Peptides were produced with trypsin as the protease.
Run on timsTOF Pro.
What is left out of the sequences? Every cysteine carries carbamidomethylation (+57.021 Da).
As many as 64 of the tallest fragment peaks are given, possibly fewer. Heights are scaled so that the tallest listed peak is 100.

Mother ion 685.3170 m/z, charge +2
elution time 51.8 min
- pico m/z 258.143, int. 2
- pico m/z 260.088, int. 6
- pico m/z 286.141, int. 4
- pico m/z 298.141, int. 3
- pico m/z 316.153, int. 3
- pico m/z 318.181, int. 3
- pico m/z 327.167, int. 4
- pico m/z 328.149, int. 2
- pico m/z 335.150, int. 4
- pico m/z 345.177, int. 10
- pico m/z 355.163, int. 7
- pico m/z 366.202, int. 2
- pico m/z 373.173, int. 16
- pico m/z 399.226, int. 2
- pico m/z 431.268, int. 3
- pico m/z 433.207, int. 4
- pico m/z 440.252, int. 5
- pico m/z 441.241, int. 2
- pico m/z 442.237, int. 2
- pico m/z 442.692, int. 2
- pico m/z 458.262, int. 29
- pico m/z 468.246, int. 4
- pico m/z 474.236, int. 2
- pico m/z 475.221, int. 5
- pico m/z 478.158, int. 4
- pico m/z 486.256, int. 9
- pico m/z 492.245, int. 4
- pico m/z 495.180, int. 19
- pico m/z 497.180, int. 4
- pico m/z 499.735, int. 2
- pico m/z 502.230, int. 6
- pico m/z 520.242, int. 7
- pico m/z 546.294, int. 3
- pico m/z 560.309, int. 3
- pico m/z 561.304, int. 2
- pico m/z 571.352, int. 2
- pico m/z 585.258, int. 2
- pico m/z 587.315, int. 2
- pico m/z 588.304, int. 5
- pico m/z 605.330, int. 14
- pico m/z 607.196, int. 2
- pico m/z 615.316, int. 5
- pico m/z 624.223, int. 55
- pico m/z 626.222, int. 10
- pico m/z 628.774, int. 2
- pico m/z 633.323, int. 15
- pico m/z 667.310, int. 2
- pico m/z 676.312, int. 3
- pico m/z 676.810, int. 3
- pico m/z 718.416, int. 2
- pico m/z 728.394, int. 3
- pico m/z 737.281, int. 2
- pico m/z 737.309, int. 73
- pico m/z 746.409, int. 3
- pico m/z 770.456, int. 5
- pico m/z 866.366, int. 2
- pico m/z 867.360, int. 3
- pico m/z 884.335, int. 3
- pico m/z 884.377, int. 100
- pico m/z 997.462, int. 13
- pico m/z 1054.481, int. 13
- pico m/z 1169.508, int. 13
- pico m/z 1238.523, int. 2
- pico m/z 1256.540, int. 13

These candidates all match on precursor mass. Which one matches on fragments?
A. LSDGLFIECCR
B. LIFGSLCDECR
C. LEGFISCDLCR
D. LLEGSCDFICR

The answer is A, LSDGLFIECCR.

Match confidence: almost certain
Matched peaks: 884.377 -> y6 | 737.309 -> y5 | 624.223 -> y4 | 458.262 -> a5 | 495.180 -> y3 | 373.173 -> b4 | 633.323 -> b6 | 605.330 -> a6 | 1256.540 -> y10 | 997.462 -> y7 | 1054.481 -> y8 | 1169.508 -> y9 | 345.177 -> a4 | 486.256 -> b5 | 355.163 -> b4-H2O | 260.088 -> internal-SDG | 615.316 -> b6-H2O | 335.150 -> y2 | 286.141 -> internal-DGL | 433.207 -> internal-DGLF | 468.246 -> b5-H2O | 478.158 -> y3-NH3 | 316.153 -> b3 | 676.810 -> precursor-H2O²⁺ iso1 | 746.409 -> b7 | 318.181 -> internal-GLF | 676.312 -> precursor-H2O²⁺ | 298.141 -> b3-H2O | 728.394 -> b7-H2O | 431.268 -> internal-GLFI | 718.416 -> a7 | 442.692 -> y6²⁺ | 866.366 -> y6-H2O | 585.258 -> y9²⁺ | 1238.523 -> y10-H2O | 628.774 -> y10²⁺ | 607.196 -> y4-NH3